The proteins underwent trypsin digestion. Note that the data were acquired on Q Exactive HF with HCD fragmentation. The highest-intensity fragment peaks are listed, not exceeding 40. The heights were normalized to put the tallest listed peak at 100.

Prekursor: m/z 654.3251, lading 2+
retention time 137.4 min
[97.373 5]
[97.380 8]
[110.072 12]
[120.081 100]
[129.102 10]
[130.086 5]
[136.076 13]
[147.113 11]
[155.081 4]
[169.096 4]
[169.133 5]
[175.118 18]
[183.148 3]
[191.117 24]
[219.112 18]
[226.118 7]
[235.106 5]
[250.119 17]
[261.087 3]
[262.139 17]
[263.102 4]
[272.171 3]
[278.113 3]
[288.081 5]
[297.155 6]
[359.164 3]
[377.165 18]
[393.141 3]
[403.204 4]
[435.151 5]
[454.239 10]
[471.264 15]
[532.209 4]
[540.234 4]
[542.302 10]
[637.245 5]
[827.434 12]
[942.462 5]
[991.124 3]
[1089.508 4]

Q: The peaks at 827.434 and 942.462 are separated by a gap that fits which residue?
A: gap=115.028; residue=aspartate (D); residue mass=115.027

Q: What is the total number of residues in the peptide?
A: The peptide has 13 residues.

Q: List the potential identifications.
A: FAFDGDLAPGAAR - confident, 99%

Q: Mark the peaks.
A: 120.081 is Imm-F, 155.081 is internal PG, 169.096 is internal AP, 175.118 is y1, 191.117 is a2, 219.112 is b2, 226.118 is internal APG, 235.106 is internal FD-CO, 263.102 is internal FD, 288.081 is internal DGD, 297.155 is internal APGA, 435.151 is internal FDGD, 454.239 is y5-NH3, 471.264 is y5, 542.302 is y6, 827.434 is y9, 942.462 is y10

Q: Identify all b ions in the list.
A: b2.

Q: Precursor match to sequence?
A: The error is +3.9 ppm relative to the theoretical m/z of 654.3226.

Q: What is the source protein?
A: Flagellar radial spoke protein 1 (RSP1, Q27YU0), residues 550 to 562.

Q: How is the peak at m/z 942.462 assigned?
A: That peak, m/z 942.462, is y10: the last 10 residues (DGDLAPGAAR), charge 1+.